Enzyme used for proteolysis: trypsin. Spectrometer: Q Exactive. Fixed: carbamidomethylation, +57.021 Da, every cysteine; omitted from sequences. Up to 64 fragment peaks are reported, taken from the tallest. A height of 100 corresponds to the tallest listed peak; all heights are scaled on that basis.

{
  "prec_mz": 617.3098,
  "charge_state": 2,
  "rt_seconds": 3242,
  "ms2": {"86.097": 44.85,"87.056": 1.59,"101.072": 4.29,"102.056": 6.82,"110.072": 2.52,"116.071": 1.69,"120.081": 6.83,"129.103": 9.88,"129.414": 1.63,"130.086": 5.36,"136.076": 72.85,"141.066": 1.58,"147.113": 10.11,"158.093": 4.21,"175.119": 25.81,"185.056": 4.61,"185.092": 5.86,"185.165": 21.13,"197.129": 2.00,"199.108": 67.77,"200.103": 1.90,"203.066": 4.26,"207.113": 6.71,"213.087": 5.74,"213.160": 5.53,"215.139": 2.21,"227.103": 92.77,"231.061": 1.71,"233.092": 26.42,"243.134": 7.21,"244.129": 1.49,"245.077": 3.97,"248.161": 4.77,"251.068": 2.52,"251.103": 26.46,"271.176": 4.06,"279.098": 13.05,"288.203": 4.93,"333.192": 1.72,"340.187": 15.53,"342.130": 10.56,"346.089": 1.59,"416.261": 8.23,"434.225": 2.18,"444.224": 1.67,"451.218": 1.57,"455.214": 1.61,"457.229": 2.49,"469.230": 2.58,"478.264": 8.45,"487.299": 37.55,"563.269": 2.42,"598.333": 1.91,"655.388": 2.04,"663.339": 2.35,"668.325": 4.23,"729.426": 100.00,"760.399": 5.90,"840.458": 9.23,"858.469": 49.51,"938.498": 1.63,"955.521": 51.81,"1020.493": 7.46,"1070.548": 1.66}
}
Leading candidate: no reliable match